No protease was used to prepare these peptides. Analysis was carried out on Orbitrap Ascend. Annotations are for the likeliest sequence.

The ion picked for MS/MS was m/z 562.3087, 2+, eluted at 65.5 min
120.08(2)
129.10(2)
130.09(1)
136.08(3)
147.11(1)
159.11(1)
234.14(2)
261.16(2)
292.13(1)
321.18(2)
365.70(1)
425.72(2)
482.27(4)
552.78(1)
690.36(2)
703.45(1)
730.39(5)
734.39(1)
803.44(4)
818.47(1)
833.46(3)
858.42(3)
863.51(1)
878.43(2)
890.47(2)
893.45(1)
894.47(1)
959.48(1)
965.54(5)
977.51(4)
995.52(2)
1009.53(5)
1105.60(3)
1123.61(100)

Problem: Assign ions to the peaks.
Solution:
y1	147.11
y2	234.14
y3	321.18
y6	703.45
y7	818.47
y8	965.54
b6	690.36
b7	803.44
b8	890.47
b9	977.51
y1-H2O	129.10
y1-NH3	130.09
prec	1123.61
imm. F	120.08

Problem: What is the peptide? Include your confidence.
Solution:
1) SAFDRILSSK (99%)

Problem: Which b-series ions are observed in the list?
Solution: b6, b7, b8 and b9.

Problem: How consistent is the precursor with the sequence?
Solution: The calculated m/z is 562.3089, so the error is -0.4 ppm.

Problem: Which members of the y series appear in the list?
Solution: y1, y2, y3, y6, y7 and y8.